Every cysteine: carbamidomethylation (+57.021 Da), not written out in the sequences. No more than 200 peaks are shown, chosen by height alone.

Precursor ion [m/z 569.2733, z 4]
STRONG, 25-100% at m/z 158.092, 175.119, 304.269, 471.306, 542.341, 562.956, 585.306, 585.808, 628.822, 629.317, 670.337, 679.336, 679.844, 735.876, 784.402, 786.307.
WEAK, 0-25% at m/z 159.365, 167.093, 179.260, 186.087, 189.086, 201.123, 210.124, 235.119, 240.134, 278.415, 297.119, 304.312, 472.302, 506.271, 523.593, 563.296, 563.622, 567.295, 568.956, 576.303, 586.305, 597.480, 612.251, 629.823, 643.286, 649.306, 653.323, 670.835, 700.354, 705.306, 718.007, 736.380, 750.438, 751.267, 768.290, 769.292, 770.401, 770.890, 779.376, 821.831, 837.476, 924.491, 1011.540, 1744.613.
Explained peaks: 175.12 -> y1 +R, 471.31 -> y4 +PAK, 542.34 -> y5 +A, 750.44 -> y7 +AH, 837.48 -> y8 +S, 924.49 -> y9 +S, 1011.54 -> y10 +S, 506.27 -> y10(2+), 585.31 -> y12(2+) +GT, 628.82 -> y13(2+) +S, 679.34 -> y14(2+) +T, 735.88 -> y15(2+) +L, 186.09 -> b2 +NA, 576.30 -> y12-H2O(2+), 670.34 -> y14-H2O(2+), 770.40 -> y16-H2O(2+), 770.89 -> y16-NH3(2+), 297.12 -> b3-NH3, 786.31 -> b9-H2O, 158.09 -> a2, 189.09 -> internal TS, 201.12 -> internal SL, 240.13 -> internal APA, 585.81 -> y12(2+) isotope, 586.31 -> y12(2+) 2nd isotope, 670.84 -> y14-H2O(2+) isotope, 736.38 -> y15(2+) isotope
ID: NAQGGDSSSLTSGTSSSAHAPAKR
Confidence: high, 99%
Mods: none
Elemental formula: C89H148N32O38
Error: +0.4 ppm
Protein: DEAD/DEAH box helicase domain-containing protein (TGGT1_203220, S7WAS8)
Position in protein: 816-839
Taxon: Toxoplasma gondii
Neutral mass: 2273.064 Da
Residues whose order the peaks leave open: N1-A2, Q3-S9, G13-T14, A18-H19, P21-K23

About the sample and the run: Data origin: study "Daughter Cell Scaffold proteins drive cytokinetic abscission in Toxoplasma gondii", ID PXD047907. Organism: Toxoplasma gondii GT1. For digestion, trypsin was used. The spectra were recorded on Q Exactive.